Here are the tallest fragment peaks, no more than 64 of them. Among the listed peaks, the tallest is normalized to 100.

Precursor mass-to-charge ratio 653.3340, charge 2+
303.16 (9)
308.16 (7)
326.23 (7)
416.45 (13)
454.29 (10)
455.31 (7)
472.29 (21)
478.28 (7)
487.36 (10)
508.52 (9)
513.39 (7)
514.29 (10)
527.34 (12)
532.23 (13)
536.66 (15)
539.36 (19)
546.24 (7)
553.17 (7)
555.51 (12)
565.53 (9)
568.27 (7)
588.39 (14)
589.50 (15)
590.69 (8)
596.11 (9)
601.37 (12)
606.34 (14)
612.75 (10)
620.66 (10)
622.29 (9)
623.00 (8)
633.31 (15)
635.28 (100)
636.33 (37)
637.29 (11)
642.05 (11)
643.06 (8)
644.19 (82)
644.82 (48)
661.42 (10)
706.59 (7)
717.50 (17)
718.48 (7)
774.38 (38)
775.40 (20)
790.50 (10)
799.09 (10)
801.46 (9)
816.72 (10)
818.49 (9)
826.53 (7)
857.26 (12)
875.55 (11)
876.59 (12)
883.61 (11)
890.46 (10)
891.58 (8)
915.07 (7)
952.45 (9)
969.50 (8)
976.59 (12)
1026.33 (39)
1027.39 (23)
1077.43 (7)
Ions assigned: y2 = 303.16, y3 = 416.45, y4 = 487.36, b5-H2O = 514.29, b5 = 532.23, y10 2+ = 539.36, y5 = 588.39, b6 = 589.50, precursor-H2O 2+ = 644.19, y6 = 717.50, y7 = 774.38, y7 M+1 = 775.40, b8-H2O = 801.46, y8 = 875.55, b9 = 890.46, y9 = 976.59, y10 = 1077.43
Top hit: LDTTTGETAIQR (confident, 99%)
Molecular formula: C53H92N16O22; Calculated monoisotopic mass: 1304.6572 Da; Error: -2.9 ppm; Neutral mass: 1304.653 Da; Order not fixed by the main ion series: L1-D2, Q11-R12

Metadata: The study covers Bathymodiolus thermophilus and Bathymodiolus azoricus. Conditions of this sample: material: gill tissue. Peptides were produced with trypsin as the protease. Fragment masses are of low resolution, good to about 0.5 m/z.